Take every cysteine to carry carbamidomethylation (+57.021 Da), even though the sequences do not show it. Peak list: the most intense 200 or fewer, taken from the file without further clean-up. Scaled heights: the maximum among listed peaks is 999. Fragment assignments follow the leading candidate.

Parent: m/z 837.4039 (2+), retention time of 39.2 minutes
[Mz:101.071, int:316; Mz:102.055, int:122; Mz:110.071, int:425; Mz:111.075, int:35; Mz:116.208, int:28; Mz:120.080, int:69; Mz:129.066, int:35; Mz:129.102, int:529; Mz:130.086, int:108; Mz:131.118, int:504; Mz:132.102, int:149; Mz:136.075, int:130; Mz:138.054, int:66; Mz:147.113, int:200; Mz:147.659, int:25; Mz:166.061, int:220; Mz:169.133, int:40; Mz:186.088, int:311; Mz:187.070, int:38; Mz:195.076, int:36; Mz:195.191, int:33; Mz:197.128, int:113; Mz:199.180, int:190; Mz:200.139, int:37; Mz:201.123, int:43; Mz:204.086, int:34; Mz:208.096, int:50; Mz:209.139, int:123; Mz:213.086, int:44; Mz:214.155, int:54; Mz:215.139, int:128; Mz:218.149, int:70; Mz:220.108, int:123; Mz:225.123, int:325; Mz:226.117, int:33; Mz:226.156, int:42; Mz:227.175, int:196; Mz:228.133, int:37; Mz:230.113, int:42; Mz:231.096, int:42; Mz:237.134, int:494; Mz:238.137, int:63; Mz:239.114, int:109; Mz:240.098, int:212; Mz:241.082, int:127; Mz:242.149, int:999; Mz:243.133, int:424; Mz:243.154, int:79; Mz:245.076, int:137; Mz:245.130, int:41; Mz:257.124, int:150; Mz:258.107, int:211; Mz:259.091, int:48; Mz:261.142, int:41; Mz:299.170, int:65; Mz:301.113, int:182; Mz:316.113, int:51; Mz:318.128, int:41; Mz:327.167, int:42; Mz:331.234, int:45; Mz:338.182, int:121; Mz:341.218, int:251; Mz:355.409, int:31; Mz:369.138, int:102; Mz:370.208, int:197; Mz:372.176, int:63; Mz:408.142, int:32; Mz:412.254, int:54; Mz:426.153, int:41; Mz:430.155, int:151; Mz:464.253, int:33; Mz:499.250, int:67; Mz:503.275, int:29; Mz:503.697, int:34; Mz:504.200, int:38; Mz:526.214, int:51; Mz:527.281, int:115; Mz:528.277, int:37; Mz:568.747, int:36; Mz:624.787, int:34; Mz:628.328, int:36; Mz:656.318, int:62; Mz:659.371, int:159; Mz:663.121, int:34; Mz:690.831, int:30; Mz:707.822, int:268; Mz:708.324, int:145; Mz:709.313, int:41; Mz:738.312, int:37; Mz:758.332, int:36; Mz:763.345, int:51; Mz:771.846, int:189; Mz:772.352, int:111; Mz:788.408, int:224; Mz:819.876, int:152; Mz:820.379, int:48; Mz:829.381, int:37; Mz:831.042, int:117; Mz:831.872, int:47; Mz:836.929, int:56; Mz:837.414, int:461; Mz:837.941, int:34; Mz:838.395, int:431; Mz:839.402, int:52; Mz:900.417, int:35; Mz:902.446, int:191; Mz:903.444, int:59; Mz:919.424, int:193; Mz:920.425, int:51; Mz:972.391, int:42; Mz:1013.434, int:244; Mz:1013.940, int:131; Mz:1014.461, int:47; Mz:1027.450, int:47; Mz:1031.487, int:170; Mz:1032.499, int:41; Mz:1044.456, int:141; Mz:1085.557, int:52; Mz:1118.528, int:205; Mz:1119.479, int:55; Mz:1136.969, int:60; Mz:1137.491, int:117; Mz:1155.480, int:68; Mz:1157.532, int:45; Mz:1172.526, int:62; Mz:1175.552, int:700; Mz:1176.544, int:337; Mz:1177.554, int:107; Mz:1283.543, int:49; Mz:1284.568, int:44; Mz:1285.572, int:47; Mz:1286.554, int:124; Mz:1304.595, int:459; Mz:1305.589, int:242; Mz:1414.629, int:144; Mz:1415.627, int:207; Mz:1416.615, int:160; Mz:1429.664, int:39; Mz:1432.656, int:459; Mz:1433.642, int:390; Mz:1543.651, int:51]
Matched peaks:
101.071	imm Q
102.055	imm E
132.102	y(1)
214.155	a(2)
225.123	b(2)-NH3
242.149	b(2)
243.133	y(2)-H2O
243.154	b(2) 13C
261.142	y(2)
370.208	b(3)
372.176	y(3)-H2O
499.250	b(4)
503.275	y(4)
528.277	int(ERIE)
659.371	y(5)
707.822	y(12)-H2O^2
708.324	y(12)-H2O^2 13C
763.345	b(13)-NH3^2
771.846	b(13)^2
772.352	b(13)^2 13C
788.408	y(6)
902.446	y(7)
903.444	y(7) 13C
1014.461	y(8)-NH3
1031.487	y(8)
1032.499	y(8) 13C
1118.528	y(9)
1157.532	y(10)-H2O
1175.552	y(10)
1304.595	y(11)
1305.589	y(11) 13C
1414.629	y(12)-H2O
1415.627	y(12)-NH3
1432.656	y(12)
Rank 1: LQQEGSENERIEEL
Est. probability: 99%
Modified residues: none
Chemical formula: C68H112N20O29
Theoretical neutral mass: 1672.7904 Da
Intensity explained: 38%
Taxon: Homo sapiens
Stretches of unproven order: L1-Q2, I11-E12

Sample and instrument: Sample origin: Homo sapiens. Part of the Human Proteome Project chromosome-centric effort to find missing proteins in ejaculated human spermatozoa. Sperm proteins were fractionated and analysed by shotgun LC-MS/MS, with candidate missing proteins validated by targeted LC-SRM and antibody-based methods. Fragmentation: HCD.